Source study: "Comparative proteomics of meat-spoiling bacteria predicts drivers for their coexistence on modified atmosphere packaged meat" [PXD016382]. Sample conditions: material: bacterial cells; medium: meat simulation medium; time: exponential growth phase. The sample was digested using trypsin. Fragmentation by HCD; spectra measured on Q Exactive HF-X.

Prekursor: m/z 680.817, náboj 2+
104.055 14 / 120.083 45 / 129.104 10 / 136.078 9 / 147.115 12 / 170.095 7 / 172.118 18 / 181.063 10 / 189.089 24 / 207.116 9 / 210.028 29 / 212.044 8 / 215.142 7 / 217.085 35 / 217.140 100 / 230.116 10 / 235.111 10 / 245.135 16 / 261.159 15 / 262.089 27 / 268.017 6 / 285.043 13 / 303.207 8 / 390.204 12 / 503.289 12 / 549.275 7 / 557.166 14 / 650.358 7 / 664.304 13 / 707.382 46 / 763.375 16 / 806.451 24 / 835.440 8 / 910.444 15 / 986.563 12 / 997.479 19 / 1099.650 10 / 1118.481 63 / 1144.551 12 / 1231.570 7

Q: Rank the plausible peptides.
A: SEFSFVDMN[+0.9840]GVK 95%

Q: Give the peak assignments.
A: 147.115 is y1 | 303.207 is y3 | 549.275 is y5 | 664.304 is y6 | 763.375 is y7 | 910.444 is y8 | 997.479 is y9 | 1144.551 is y10 | 217.085 is b2 | 129.104 is y1-H2O | 189.089 is a2 | 104.055 is Imm-M | 120.083 is Imm-F

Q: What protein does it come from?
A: Uncharacterized protein (RAK27_13545, A0AAW9K8W5, Carnobacterium maltaromaticum), residues 199 to 210.